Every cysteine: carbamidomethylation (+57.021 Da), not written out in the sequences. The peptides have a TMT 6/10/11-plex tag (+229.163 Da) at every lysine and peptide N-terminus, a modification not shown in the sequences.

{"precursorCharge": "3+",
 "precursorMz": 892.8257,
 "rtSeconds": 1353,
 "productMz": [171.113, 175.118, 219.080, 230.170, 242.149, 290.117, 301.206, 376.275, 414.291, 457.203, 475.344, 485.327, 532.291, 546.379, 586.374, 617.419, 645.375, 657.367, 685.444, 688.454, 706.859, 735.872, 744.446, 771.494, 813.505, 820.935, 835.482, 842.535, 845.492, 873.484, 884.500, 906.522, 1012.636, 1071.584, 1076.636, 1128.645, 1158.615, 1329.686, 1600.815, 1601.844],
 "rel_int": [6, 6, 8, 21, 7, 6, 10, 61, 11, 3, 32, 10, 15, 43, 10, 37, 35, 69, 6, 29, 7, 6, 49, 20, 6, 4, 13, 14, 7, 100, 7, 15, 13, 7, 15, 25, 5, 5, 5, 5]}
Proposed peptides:
* SGGTIVEPTSGNTGIGLAM[Oxidation]AAAVK (prob. 0.99)
Modified residues: oxidation on M19
Elemental formula: C109[13C]8H200N28[15N]2O38S
Calculated monoisotopic mass: 2675.4570 Da
Bond coverage: 15 of 23
Measured neutral mass: 2675.455 Da
Residues the ladder does not order: S1-T4, P8-T9, G11-N12, T13-I15, G16-L17
Peaks accounted for:
- internal GI, 171.113
- internal AM[Oxidation], 219.080
- cleaved tag, 230.170
- internal GLA, 242.149
- internal AM[Oxidation]A, 290.117
- y1, 376.275
- internal PTSGN, 457.203
- y2, 475.344
- b4, 532.291
- y3, 546.379
- y4, 617.419
- b5, 645.375
- y5, 688.454
- b6, 744.446
- y6-CH4SO, 771.494
- y6, 835.482
- a7, 845.492
- b7, 873.484
- y7, 906.522
- y9-CH4SO, 1012.636
- b9, 1071.584
- y9, 1076.636
- b10, 1158.615
- b12, 1329.686
- b15, 1600.815

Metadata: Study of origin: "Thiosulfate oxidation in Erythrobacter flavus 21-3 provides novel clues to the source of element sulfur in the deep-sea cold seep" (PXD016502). Organism(s): Qipengyuania flava. Protease: trypsin. The measurements used Q Exactive Plus as the mass spectrometer and HCD for fragmentation.